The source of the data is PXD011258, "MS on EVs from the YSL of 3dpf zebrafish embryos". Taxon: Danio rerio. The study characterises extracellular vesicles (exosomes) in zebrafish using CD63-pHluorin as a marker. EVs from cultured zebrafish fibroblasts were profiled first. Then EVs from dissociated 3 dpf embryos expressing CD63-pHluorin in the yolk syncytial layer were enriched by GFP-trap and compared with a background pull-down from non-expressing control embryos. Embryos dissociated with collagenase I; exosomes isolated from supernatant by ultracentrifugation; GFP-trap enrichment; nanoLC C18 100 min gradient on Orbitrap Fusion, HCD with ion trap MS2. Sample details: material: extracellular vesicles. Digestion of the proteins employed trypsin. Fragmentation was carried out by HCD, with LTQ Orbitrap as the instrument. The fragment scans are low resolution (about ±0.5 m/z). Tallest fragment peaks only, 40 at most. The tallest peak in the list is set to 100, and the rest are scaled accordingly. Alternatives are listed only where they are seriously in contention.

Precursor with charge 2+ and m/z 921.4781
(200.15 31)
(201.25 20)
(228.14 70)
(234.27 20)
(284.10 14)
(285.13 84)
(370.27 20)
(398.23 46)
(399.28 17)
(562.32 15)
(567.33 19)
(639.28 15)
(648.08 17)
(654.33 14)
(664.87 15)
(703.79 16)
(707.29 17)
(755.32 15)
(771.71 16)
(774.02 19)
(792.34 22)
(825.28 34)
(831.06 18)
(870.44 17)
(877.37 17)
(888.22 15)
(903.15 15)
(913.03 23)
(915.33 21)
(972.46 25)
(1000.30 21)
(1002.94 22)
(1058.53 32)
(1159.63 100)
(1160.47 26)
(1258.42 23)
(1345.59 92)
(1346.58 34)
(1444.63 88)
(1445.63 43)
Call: NLGIVSVTSTDTGSLYSK - confident, 99%
PTMs: none
Molecular formula: C79H132N20O30
Theoretical neutral mass: 1840.9418 Da
Precursor error: -0.1 ppm
Explained intensity: 65%
Protein match: tRNA (guanine(27)-N(2))-dimethyltransferase (trmt1l, A0A8N7TEL4)
Species: Danio rerio
Stretches of unproven order: N1-L2, S9-T10, G13-Y16, S17-K18
Annotated peaks:
200.15,a2
228.14,b2
234.27,y2
285.13,b3
370.27,a4
398.23,b4
399.28,b4 iso1
567.33,b6-NH3
654.33,y6
755.32,y7
870.44,y8
972.46,b10
1058.53,y10
1159.63,y11
1160.47,y11 iso1
1258.42,y12
1345.59,y13
1346.58,y13 iso1
1444.63,y14